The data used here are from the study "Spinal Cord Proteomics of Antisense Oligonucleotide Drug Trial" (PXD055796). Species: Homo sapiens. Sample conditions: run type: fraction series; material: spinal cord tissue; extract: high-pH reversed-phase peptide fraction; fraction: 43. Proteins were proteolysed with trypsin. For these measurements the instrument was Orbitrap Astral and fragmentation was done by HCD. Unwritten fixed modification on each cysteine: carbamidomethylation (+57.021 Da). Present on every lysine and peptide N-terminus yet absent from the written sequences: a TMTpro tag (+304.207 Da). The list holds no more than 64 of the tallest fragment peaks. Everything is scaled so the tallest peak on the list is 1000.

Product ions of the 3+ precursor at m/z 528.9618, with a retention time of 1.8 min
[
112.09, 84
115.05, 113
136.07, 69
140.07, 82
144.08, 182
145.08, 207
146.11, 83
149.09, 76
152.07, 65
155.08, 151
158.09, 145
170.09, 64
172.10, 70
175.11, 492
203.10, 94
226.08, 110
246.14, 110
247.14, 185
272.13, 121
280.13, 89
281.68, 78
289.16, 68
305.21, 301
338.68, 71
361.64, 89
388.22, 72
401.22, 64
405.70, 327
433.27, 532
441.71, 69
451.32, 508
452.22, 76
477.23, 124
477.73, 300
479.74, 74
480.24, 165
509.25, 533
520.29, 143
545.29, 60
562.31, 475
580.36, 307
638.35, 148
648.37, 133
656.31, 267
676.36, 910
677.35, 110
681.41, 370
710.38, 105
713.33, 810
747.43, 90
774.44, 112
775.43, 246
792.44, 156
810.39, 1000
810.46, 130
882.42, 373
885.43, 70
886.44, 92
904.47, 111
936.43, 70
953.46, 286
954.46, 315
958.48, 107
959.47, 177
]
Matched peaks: [(451.32, "y1"), (580.36, "y2"), (681.41, "y3"), (810.46, "y4"), (433.27, "b1"), (562.31, "b2"), (676.36, "b3"), (775.43, "b4"), (904.47, "b5"), (281.68, "y2-H2O++"), (792.44, "y4-H2O"), (545.29, "b2-NH3"), (648.37, "a3"), (747.43, "a4"), (305.21, "intact tag")]
Best candidate: QENVETEK (prob. 99%)
Monoisotopic mass: 1583.8652 Da; Precursor error: -1.0 ppm; Matched intensity: 33%; Protein's organism: Homo sapiens; Precursor neutral mass: 1583.864 Da